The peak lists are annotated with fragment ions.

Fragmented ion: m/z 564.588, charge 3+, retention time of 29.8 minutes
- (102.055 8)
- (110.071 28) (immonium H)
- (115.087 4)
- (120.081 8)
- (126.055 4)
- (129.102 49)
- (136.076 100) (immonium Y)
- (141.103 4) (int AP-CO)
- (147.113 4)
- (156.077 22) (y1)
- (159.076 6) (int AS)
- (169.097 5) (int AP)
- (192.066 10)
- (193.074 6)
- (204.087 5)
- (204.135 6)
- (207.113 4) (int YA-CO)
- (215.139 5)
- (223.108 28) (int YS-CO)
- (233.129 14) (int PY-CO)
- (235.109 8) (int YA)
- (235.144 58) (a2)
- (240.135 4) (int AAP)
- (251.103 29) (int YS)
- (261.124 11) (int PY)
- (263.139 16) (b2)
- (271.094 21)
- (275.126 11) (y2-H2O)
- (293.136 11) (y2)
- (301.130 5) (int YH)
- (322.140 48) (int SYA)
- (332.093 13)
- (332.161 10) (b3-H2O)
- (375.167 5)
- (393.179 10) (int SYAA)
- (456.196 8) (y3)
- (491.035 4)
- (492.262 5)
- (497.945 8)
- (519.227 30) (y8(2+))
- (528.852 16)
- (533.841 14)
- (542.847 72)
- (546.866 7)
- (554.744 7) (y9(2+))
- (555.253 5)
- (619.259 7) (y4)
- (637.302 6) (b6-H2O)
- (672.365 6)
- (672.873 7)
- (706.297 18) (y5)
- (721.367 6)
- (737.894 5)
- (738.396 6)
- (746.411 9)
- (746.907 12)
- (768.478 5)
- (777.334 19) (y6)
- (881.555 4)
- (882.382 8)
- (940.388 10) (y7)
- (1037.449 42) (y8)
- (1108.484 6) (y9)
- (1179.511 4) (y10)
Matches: {"VYSYAAPYASYYHH": "firm, 99%"}
PTMs: none
Elemental formula: C82H102N18O22
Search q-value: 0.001
Organism: Diaphorina citri

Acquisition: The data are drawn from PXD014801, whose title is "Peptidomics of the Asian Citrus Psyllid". Taxonomy: Diaphorina citri. Sample preparation did not include digestion with a protease. Instrument for these spectra: Orbitrap Fusion Lumos.